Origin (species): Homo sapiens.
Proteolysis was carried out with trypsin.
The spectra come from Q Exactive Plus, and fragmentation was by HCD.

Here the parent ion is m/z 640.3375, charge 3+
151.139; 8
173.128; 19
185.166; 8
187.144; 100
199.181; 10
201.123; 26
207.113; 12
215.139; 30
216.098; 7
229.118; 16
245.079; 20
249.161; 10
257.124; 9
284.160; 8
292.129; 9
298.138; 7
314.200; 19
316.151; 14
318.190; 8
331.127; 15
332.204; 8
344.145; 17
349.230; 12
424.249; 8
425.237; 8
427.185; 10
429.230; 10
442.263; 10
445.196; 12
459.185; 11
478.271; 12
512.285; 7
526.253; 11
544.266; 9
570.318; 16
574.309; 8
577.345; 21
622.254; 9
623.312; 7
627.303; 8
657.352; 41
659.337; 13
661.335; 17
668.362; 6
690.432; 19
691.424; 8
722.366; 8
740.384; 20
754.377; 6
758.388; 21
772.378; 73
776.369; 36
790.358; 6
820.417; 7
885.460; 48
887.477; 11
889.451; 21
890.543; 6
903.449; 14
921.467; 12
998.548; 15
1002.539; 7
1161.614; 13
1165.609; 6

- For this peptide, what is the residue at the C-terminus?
  Lysine, i.e. K.

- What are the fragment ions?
  151.139 -> y1+ +K[Label:2H(4)], 314.200 -> y2+ +Y, 442.263 -> y3+ +Q, 570.318 -> y5+ +GA, 657.352 -> y6+ +S, 772.378 -> y7+ +D, 885.460 -> y8+ +I, 998.548 -> y9+ +L, 1161.614 -> y10+ +Y, 215.139 -> b2+ +TL, 659.337 -> b6+, 758.388 -> b7+ +V, 921.467 -> b8+ +Y, 424.249 -> y3-H2O+, 425.237 -> y3-NH3+, 754.377 -> y7-H2O+, 284.160 -> b3-H2O+, 740.384 -> b7-H2O+, 903.449 -> b8-H2O+, 187.144 -> a2+, 173.128 -> internal LS-CO, 201.123 -> internal LS, 216.098 -> internal SGA, 229.118 -> internal LD, 245.079 -> internal DE, 257.124 -> internal GAQ, 292.129 -> internal QY, 298.138 -> internal SLD-H2O, 316.151 -> internal SLD, 331.127 -> internal DSGA, 344.145 -> internal DEV, 445.196 -> internal SLDE

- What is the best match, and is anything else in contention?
  TLSLDEVYLIDSGAQYK[Label:2H(4)]
Assignment confidence: confident, 99%
Alternative assignments: -

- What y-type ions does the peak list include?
  y1, y2, y3, y5, y6, y7, y8, y9 and y10.

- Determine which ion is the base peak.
  It is a2+ at m/z 187.144: the first 2 residues (TL), charge 1+, minus CO.